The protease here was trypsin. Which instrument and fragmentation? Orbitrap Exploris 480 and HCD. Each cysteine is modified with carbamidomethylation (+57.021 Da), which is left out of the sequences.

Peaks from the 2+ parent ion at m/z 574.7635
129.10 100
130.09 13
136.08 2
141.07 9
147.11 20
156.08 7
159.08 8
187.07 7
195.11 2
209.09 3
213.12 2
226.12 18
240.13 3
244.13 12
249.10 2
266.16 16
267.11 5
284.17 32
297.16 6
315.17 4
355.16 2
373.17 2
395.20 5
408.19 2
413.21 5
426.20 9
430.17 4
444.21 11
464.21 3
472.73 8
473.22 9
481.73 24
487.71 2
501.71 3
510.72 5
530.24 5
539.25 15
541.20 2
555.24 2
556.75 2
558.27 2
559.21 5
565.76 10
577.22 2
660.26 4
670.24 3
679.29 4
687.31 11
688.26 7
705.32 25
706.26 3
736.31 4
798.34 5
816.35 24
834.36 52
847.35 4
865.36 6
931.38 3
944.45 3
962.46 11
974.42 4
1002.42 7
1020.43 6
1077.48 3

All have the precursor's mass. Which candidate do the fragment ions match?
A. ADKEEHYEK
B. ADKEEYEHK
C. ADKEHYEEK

Which one? B, ADKEEYEHK.

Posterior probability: 0.99
Interpreted peaks:
y1-H2O: 129.10
y1-NH3: 130.09
immonium Y: 136.08
y1: 147.11
a2: 159.08
b2: 187.07
DK internal: 244.13
EH-H2O internal: 249.10
y2-H2O: 266.16
EH internal: 267.11
y2: 284.17
b3-H2O: 297.16
b3: 315.17
DKE-H2O internal: 355.16
DKE internal: 373.17
y3-H2O: 395.20
y3: 413.21
b4-H2O: 426.20
YEH internal: 430.17
b4: 444.21
y7-H2O++: 472.73
y7-NH3++: 473.22
y7++: 481.73
b8++: 501.71
y8-H2O++: 530.24
y8++: 539.25
b5-H2O: 555.24
y4-H2O: 558.27
EYEH internal: 559.21
precursor-H2O++: 565.76
y5-H2O: 687.31
y5: 705.32
b6: 736.31
y6-H2O: 816.35
y6: 834.36
b7-H2O: 847.35
b7: 865.36
y7-H2O: 944.45
y7: 962.46
a8: 974.42
b8: 1002.42
y8: 1077.48